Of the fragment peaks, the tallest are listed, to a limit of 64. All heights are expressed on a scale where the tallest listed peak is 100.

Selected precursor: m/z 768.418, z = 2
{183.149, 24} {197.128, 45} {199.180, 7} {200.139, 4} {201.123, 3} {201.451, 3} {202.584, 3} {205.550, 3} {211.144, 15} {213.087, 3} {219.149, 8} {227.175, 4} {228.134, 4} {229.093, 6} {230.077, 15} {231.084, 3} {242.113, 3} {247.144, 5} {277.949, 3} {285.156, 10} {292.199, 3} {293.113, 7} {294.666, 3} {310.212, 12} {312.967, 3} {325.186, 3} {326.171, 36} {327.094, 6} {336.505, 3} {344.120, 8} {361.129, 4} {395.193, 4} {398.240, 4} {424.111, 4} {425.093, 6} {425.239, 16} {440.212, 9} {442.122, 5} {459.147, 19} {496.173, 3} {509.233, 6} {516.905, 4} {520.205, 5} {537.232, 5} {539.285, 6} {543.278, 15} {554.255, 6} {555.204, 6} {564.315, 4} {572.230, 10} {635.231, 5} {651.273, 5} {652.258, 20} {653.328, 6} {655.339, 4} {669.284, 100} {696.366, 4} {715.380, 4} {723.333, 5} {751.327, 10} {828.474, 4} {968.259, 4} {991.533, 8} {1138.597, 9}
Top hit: AVNLFYLNQLGQR
Reliability: 0.90
Modifications: none
Chemical formula: C70H110N20O19
Calculated monoisotopic mass: 1534.8256 Da
Matched intensity: 7%
Species: Chlorobaculum tepidum
Measured neutral mass: 1534.821 Da
Fragment assignments:
{183.149, 24} [?] {197.128, 45} [?] {199.180, 7} [?] {200.139, 4} [?] {201.123, 3} [?] {201.451, 3} [?] {202.584, 3} [?] {205.550, 3} [?] {211.144, 15} [?] {213.087, 3} [?] {219.149, 8} [?] {227.175, 4} [?] {228.134, 4} [?] {229.093, 6} [?] {230.077, 15} [?] {231.084, 3} [?] {242.113, 3} [?] {247.144, 5} [?] {277.949, 3} [?] {285.156, 10} [b3] {292.199, 3} [?] {293.113, 7} [?] {294.666, 3} [?] {310.212, 12} [?] {312.967, 3} [?] {325.186, 3} [?] {326.171, 36} [?] {327.094, 6} [?] {336.505, 3} [?] {344.120, 8} [?] {361.129, 4} [?] {395.193, 4} [?] {398.240, 4} [b4] {424.111, 4} [?] {425.093, 6} [?] {425.239, 16} [?] {440.212, 9} [?] {442.122, 5} [?] {459.147, 19} [?] {496.173, 3} [?] {509.233, 6} [?] {516.905, 4} [?] {520.205, 5} [?] {537.232, 5} [?] {539.285, 6} [?] {543.278, 15} [?] {554.255, 6} [?] {555.204, 6} [?] {564.315, 4} [?] {572.230, 10} [?] {635.231, 5} [?] {651.273, 5} [?] {652.258, 20} [?] {653.328, 6} [?] {655.339, 4} [?] {669.284, 100} [?] {696.366, 4} [?] {715.380, 4} [y6] {723.333, 5} [?] {751.327, 10} [?] {828.474, 4} [y7] {968.259, 4} [?] {991.533, 8} [y8] {1138.597, 9} [y9]

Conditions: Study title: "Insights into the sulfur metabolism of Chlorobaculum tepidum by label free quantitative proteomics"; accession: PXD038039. Origin (species): Chlorobaculum tepidum TLS. The sample: material: whole cell lysate; time: 40 hours post incubation. Proteins were cut into peptides with trypsin. Which fragmentation method? HCD.